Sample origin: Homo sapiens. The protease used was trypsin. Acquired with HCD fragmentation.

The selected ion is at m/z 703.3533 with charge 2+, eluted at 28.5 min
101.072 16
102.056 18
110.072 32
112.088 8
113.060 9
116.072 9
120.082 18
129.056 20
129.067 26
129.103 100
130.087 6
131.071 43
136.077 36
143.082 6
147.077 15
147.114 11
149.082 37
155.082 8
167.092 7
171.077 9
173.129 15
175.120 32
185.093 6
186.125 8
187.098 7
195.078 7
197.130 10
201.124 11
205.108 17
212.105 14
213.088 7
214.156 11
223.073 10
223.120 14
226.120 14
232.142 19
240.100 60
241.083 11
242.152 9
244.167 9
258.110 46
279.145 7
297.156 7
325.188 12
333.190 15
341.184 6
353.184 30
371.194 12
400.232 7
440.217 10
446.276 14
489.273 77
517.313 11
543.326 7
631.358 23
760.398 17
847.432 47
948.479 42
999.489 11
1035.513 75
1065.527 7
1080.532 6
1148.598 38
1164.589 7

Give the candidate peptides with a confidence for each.
EQLSTSENALTGR
Assignment confidence: 99%

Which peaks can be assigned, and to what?
175.120 (y1) | 232.142 (y2) | 333.190 (y3) | 446.276 (y4) | 517.313 (y5) | 631.358 (y6) | 760.398 (y7) | 847.432 (y8) | 948.479 (y9) | 1035.513 (y10) | 1148.598 (y11) | 258.110 (b2) | 371.194 (b3) | 240.100 (b2-H2O) | 241.083 (b2-NH3) | 353.184 (b3-H2O) | 440.217 (b4-H2O) | 102.056 (a1) | 173.129 (int(LS-CO)) | 201.124 (int(LS)) | 214.156 (int(QL-CO)) | 242.152 (int(QL)) | 101.072 (immonium Q) | 112.088 (immonium R-NH3)

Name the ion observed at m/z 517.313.
The ion observed at m/z 517.313 is y5. It represents the last 5 residues (ALTGR), charge 1+.